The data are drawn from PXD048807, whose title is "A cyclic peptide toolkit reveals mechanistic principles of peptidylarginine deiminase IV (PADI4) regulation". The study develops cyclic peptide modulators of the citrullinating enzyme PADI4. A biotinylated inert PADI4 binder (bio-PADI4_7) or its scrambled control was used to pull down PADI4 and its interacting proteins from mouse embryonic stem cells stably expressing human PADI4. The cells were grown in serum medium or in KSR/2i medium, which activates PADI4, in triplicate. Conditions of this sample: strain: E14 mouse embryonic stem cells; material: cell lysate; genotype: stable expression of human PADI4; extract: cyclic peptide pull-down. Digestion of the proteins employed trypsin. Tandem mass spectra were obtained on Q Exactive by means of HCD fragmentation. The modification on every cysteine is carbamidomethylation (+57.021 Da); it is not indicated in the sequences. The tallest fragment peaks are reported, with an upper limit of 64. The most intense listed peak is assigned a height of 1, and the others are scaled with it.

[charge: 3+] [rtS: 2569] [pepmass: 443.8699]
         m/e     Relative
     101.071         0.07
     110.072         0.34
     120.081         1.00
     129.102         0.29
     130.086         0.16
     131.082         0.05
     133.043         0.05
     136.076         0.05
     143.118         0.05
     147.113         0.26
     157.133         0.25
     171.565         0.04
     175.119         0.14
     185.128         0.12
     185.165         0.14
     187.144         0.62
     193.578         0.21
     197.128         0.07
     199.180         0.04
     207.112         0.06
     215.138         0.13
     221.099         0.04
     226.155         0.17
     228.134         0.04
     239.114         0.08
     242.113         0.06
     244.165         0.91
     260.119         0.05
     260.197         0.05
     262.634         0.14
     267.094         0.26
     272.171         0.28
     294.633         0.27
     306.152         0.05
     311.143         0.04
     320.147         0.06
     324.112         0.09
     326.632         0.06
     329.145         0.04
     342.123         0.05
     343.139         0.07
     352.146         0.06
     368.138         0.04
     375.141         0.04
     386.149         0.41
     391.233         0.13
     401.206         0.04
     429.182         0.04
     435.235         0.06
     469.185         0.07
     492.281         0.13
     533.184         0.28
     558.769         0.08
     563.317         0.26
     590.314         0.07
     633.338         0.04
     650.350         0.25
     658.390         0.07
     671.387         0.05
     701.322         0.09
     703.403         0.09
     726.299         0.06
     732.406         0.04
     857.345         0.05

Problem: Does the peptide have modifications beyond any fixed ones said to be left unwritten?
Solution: Yes. Modification(s): oxidation on M3 and oxidation on M4.

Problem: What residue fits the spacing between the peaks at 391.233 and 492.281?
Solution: The gap is 101.048, which matches threonine (T), residue mass 101.048.

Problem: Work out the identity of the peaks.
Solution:
- immonium H, 110.07
- immonium F, 120.08
- y1-H2O, 129.10
- y1-NH3, 130.09
- y1, 147.11
- b3^2, 193.58
- y2-H2O, 226.16
- b2, 239.11
- y2, 244.17
- b4^2, 267.09
- b3-H2O, 368.14
- b6-H2O^2, 375.14
- b3, 386.15
- y3, 391.23
- b4-CH4SO, 469.19
- y4, 492.28
- b4, 533.18
- y5, 563.32
- y6, 650.35

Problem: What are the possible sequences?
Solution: HTM[Oxidation]M[Oxidation]FSATFPK - almost certain

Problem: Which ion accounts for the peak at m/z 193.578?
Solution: The signal at m/z 193.578 corresponds to b3^2, namely the first 3 residues (HTM), charge 2+.